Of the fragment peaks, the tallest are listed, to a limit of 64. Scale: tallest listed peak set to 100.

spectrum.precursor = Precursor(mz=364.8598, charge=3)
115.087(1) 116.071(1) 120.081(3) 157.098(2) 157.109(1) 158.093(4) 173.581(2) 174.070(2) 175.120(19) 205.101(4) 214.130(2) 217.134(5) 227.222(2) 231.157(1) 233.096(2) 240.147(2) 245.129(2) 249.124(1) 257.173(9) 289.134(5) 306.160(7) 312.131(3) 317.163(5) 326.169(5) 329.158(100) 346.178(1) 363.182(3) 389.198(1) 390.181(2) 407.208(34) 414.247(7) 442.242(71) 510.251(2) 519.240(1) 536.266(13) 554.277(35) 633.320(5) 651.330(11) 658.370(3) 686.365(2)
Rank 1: RGDLPFTMR, high, 99%
Mods: none; Formula: C47H77N15O13S; Explained intensity: 93%; Cleavages seen: 7 of 8; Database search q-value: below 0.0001; Protein match: Myosin-9 isoform X1 (myh9b, A0AC58J082); Protein's organism: Danio rerio; Order not shown by the fragments: R1-G2
Fragment assignments: 120.081 (imm. F), 157.109 (y(1)-H2O), 158.093 (y(1)-NH3), 175.120 (y(1)), 205.101 (TM-CO internal), 214.130 (b(2)), 217.134 (PF-CO internal), 233.096 (TM internal), 245.129 (PF internal), 249.124 (FT internal), 289.134 (y(2)-NH3), 306.160 (y(2)), 312.131 (b(3)-NH3), 317.163 (y(5)-H2O(2+)), 326.169 (y(5)(2+)), 329.158 (b(3)), 346.178 (PFT internal), 389.198 (y(3)-H2O), 390.181 (y(3)-NH3), 407.208 (y(3)), 414.247 (a(4)), 442.242 (b(4)), 536.266 (y(4)-H2O), 554.277 (y(4)), 633.320 (y(5)-H2O), 651.330 (y(5)), 658.370 (a(6)), 686.365 (b(6))

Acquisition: Origin (species): Danio rerio. Protease used: trypsin. Fragmentation: HCD.